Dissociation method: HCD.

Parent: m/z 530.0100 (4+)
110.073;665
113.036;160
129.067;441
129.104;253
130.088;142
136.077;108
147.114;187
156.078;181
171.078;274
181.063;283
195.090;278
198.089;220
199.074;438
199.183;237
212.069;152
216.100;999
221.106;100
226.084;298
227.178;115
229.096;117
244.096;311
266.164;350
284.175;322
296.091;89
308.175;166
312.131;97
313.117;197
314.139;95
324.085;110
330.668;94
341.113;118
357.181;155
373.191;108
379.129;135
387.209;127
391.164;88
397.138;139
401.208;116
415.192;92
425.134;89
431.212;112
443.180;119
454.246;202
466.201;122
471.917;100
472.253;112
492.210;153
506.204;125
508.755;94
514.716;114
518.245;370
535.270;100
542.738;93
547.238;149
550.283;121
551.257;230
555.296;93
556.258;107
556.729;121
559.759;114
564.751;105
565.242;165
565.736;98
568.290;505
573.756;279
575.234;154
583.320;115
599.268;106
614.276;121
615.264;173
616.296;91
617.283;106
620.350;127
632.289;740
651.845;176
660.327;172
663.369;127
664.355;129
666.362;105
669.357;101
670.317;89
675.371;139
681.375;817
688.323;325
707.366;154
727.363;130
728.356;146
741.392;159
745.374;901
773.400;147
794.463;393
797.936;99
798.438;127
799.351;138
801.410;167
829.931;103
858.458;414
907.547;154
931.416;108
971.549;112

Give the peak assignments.
mz,ion
147.114,y1 +K
284.175,y2 +H
431.212,y3 +M[Oxidation]
518.245,y4 +S
632.289,y5 +N
745.374,y6 +L
373.191,y6++
858.458,y7 +I
971.549,y8 +I
583.320,y10++ +GH
651.845,y11++ +H
829.931,y14++ +LDQ
216.100,b2 +TN
573.756,b10++
129.104,y1-H2O
130.088,y1-NH3
266.164,y2-H2O
454.246,y4-CH4SO
568.290,y5-CH4SO
614.276,y5-H2O
615.264,y5-NH3
681.375,y6-CH4SO
727.363,y6-H2O
794.463,y7-CH4SO
907.547,y8-CH4SO
707.366,y12-NH3++
797.936,y14-CH4SO++
198.089,b2-H2O
199.074,b2-NH3
312.131,b3-H2O
313.117,b3-NH3
564.751,b10-H2O++
565.242,b10-NH3++
308.175,internal GHI
357.181,internal NEL
110.073,H immonium
798.438,y14-CH4SO++ isotope

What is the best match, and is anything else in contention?
TNNELDQHGHIILNSM[Oxidation]HK
Conf.: 0.90